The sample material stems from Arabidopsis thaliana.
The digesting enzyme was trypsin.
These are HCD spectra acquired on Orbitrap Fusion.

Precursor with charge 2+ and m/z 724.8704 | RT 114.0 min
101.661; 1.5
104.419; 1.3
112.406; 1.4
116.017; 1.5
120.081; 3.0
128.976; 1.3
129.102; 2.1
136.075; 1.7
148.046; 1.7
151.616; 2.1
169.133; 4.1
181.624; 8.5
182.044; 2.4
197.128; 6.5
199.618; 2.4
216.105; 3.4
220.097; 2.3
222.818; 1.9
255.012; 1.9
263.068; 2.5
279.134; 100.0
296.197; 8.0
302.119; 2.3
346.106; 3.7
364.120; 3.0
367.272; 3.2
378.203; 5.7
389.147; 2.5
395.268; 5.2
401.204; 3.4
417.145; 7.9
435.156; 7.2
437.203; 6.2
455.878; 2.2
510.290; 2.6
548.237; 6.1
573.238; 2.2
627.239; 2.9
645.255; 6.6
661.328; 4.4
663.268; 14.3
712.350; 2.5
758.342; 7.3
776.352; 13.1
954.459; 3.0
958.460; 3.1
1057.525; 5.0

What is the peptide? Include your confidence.
  DM[Oxidation]TALDIPVVVPY	secure, 99%

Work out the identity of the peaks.
136.075: imm. Y; 169.133: internal PV-28; 197.128: internal PV; 263.068: b2; 279.134: y2; 296.197: internal PVV; 346.106: b3-18; 364.120: b3; 378.203: y3; 395.268: internal PVVV; 401.204: internal TALD; 417.145: b4-18; 435.156: b4; 548.237: b5; 645.255: b6-18; 663.268: b6; 712.350: b7-64; 758.342: b7-18; 776.352: b7; 954.459: b9-18

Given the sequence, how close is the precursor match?
The m/z should be 724.8707 in theory, so the error is -0.4 ppm.

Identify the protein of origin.
Probable desiccation-related protein LEA14 (LEA14, O03983), residues 86 to 98.